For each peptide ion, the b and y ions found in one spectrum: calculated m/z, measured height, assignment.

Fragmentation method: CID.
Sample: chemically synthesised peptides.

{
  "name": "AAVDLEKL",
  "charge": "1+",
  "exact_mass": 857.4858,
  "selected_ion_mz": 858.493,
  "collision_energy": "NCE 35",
  "mzs": [242.150, 260.197, 357.177, 389.239, 470.261, 502.324, 599.304, 617.350, 716.419, 727.398, 787.456],
  "intensities": [1, 9, 18, 14, 30, 25, 100, 26, 17, 25, 2],
  "label": ["b3", "y2", "b4", "y3", "b5", "y4", "b6", "y5", "y6", "b7", "y7"]
}

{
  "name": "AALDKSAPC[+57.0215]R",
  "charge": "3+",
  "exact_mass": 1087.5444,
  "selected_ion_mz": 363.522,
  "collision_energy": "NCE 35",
  "mzs": [143.081, 168.078, 175.119, 216.605, 250.147, 252.123, 256.166, 293.663, 295.639, 329.182, 335.150, 371.193, 377.708, 417.200, 432.202, 457.724, 473.742, 499.287, 503.239, 509.261, 586.320, 590.271, 657.357, 718.366],
  "intensities": [9, 1, 1, 8, 1, 1, 1, 1, 1, 4, 1, 1, 1, 6, 8, 1, 100, 1, 1, 5, 1, 1, 2, 1],
  "label": ["b2", "y2²⁺", "y1", "y3²⁺", "b5²⁺", "y4²⁺", "b3", "b6²⁺", "y5²⁺", "b7²⁺", "y2", "b4", "b8²⁺", "y7²⁺", "y3", "b9²⁺", "y8²⁺", "b5", "y4", "y9²⁺", "b6", "y5", "b7", "y6"]
}

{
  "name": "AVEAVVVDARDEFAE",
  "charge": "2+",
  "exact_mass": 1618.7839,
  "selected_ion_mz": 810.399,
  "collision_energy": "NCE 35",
  "mzs": [300.155, 366.166, 371.193, 419.190, 470.261, 495.209, 505.785, 526.238, 563.299, 569.329, 610.235, 625.307, 627.820, 668.398, 701.354, 725.346, 736.873, 766.337, 783.425, 837.374, 854.462, 952.401, 1010.563, 1051.469, 1125.590, 1150.537, 1249.606, 1254.632, 1320.643, 1401.701, 1449.686, 1472.738],
  "intensities": [3, 9, 7, 1, 19, 1, 1, 1, 1, 25, 6, 1, 18, 21, 64, 3, 100, 13, 10, 15, 9, 38, 23, 33, 5, 31, 6, 43, 2, 40, 1, 3],
  "label": ["b3", "y3", "b4", "y7²⁺", "b5", "y4", "b10²⁺", "y9²⁺", "b11²⁺", "b6", "y5", "y11²⁺", "b12²⁺", "b7", "b13²⁺", "y13²⁺", "b14²⁺", "y6", "b8", "y7", "b9", "y8", "b10", "y9", "b11", "y10", "y11", "b12", "y12", "b13", "y13", "b14"]
}

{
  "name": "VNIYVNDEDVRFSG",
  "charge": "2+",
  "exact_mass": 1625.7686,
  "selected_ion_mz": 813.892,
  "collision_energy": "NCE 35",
  "mzs": [310.140, 327.203, 405.193, 466.241, 490.266, 565.309, 569.262, 589.334, 650.794, 659.325, 680.336, 703.377, 707.336, 732.859, 764.357, 776.376, 818.404, 924.406, 947.447, 1038.449, 1062.474, 1137.517, 1161.542, 1300.580, 1317.643, 1413.664, 1464.712, 1527.707],
  "intensities": [9, 16, 1, 74, 21, 32, 3, 29, 10, 29, 17, 9, 23, 39, 3, 57, 1, 25, 6, 100, 17, 58, 35, 58, 34, 13, 1, 1],
  "label": ["y3", "b3", "y7²⁺", "y4", "b4", "y5", "y10²⁺", "b5", "y11²⁺", "b11²⁺", "y6", "b6", "y12²⁺", "b12²⁺", "y13²⁺", "b13²⁺", "b7", "y8", "b8", "y9", "b9", "y10", "b10", "y11", "b11", "y12", "b12", "y13"]
}

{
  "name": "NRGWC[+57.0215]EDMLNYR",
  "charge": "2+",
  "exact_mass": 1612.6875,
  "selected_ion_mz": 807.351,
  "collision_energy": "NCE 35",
  "mzs": [271.151, 328.173, 338.182, 402.166, 406.192, 452.225, 459.680, 514.252, 525.200, 550.729, 565.309, 638.763, 643.768, 672.279, 674.283, 696.350, 720.295, 803.325, 811.377, 918.352, 940.419, 1049.393, 1100.450, 1162.477, 1276.520, 1286.529, 1343.551, 1439.583],
  "intensities": [5, 1, 5, 1, 1, 8, 1, 3, 2, 3, 4, 3, 4, 3, 3, 100, 6, 1, 3, 75, 5, 6, 8, 11, 8, 4, 20, 7],
  "label": ["b2", "b3", "y2", "b6²⁺", "y6²⁺", "y3", "b7²⁺", "b4", "b8²⁺", "y8²⁺", "y4", "b10²⁺", "y9²⁺", "y10²⁺", "b5", "y5", "b11²⁺", "b6", "y6", "b7", "y7", "b8", "y8", "b9", "b10", "y9", "y10", "b11"]
}

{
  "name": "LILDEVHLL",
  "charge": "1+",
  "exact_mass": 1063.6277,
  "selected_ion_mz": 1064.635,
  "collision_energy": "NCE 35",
  "mzs": [382.245, 455.286, 481.313, 584.329, 610.356, 683.397, 725.383, 820.456, 838.467, 933.540, 951.551],
  "intensities": [6, 3, 2, 1, 4, 5, 2, 42, 3, 100, 4],
  "label": ["y3", "b4", "y4", "b5", "y5", "b6", "y6", "b7", "y7", "b8", "y8"]
}

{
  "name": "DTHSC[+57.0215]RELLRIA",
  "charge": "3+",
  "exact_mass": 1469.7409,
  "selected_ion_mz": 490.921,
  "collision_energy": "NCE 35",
  "mzs": [177.574, 180.124, 203.139, 217.082, 221.090, 236.666, 293.208, 301.105, 354.141, 357.729, 359.240, 379.156, 435.780, 441.173, 443.677, 472.324, 500.219, 556.761, 559.311, 585.408, 601.203, 627.840, 634.812, 678.364, 691.354, 714.451, 757.305, 870.552, 886.347, 999.431],
  "intensities": [1, 1, 1, 3, 1, 1, 1, 1, 5, 1, 2, 3, 7, 18, 7, 12, 4, 1, 100, 6, 1, 49, 1, 1, 3, 5, 1, 1, 1, 1],
  "label": ["b3²⁺", "y3²⁺", "y2", "b2", "b4²⁺", "y4²⁺", "y5²⁺", "b5²⁺", "b3", "y6²⁺", "y3", "b6²⁺", "y7²⁺", "b4", "b7²⁺", "y4", "b8²⁺", "b9²⁺", "y9²⁺", "y5", "b5", "y10²⁺", "b10²⁺", "y11²⁺", "b11²⁺", "y6", "b6", "y7", "b7", "b8"]
}

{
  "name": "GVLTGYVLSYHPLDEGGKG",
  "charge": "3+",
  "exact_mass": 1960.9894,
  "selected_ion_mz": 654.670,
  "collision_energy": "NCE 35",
  "mzs": [204.134, 224.114, 261.156, 270.181, 318.177, 338.169, 371.229, 386.695, 428.250, 447.220, 455.225, 536.757, 562.247, 580.273, 591.314, 595.814, 636.815, 675.331, 686.349, 690.382, 758.396, 767.880, 772.384, 796.391, 803.466, 822.917, 846.915, 851.428, 879.938, 890.498, 903.457, 909.442, 952.991, 1053.562, 1072.506, 1159.538, 1190.620, 1272.622],
  "intensities": [1, 1, 1, 6, 1, 1, 8, 1, 3, 3, 5, 10, 1, 25, 6, 4, 10, 1, 18, 3, 2, 25, 7, 77, 12, 1, 100, 5, 1, 2, 80, 1, 1, 1, 1, 1, 1, 1],
  "label": ["y2", "y5²⁺", "y3", "b3", "y4", "y7²⁺", "b4", "y8²⁺", "b5", "y5", "y9²⁺", "y10²⁺", "y6", "y11²⁺", "b6", "b11²⁺", "y12²⁺", "y7", "y13²⁺", "b7", "b14²⁺", "y14²⁺", "y8", "y15²⁺", "b8", "b15²⁺", "y16²⁺", "b16²⁺", "b17²⁺", "b9", "y17²⁺", "y9", "y18²⁺", "b10", "y10", "y11", "b11", "y12"]
}

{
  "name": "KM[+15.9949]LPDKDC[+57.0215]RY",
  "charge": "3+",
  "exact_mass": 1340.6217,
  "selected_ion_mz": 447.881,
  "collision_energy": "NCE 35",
  "mzs": [182.081, 195.114, 276.138, 301.154, 307.124, 338.182, 365.202, 371.171, 389.222, 422.715, 477.211, 486.274, 498.213, 502.731, 533.753, 580.781, 601.301, 607.271, 613.240, 729.396, 741.335, 844.423, 856.362, 953.415, 1004.454],
  "intensities": [4, 3, 3, 1, 11, 3, 1, 48, 9, 30, 32, 1, 50, 1, 33, 3, 20, 100, 39, 3, 2, 1, 1, 5, 1],
  "label": ["y1", "b3²⁺", "b2", "b5²⁺", "y4²⁺", "y2", "b6²⁺", "y5²⁺", "b3", "b7²⁺", "y7²⁺", "b4", "y3", "b8²⁺", "y8²⁺", "b9²⁺", "b5", "y9²⁺", "y4", "b6", "y5", "b7", "y6", "y7", "b8"]
}